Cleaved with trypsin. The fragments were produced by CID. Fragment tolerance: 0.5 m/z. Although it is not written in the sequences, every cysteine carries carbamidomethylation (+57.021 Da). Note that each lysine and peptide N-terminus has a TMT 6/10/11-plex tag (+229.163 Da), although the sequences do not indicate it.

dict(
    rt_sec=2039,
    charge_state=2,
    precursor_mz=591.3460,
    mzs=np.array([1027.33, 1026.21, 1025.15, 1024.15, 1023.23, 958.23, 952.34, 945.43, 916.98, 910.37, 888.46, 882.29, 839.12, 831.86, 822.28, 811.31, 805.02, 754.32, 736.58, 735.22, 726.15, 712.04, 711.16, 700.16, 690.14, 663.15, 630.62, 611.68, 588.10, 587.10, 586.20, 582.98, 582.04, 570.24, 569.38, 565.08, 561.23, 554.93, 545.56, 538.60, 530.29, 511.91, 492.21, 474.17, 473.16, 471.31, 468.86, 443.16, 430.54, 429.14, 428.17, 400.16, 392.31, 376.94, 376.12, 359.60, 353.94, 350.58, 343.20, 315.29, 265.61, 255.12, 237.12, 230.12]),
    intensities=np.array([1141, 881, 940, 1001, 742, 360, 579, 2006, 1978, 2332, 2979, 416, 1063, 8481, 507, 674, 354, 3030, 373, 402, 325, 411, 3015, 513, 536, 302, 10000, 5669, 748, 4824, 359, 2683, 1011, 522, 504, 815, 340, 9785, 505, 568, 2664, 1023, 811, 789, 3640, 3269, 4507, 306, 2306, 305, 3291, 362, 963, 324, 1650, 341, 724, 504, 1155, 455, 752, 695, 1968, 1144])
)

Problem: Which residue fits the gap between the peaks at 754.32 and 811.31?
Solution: Here the gap is 56.99, a match for glycine (G) with its residue mass of 57.02.

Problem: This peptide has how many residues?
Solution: Peptide length = 9 residues.

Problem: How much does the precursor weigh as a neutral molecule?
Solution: 1180.677 Da [(m/z − 1.00728) × 2].

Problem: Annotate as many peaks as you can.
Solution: {"428.17": "y4", "711.16": "y7 +PGE", "839.12": "y8 +Q", "343.20": "b1 +L", "471.31": "b2 +Q", "754.32": "b5 +PGE", "811.31": "b6 +G", "910.37": "b7 +V", "255.12": "y2-NH3", "822.28": "y8-NH3", "315.29": "a1", "443.16": "a2", "582.04": "prec-H2O++", "429.14": "y4 13C", "712.04": "y7 13C"}

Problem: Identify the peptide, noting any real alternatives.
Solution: LQPGEGVPR
How sure: good

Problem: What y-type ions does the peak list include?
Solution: y4, y7 and y8.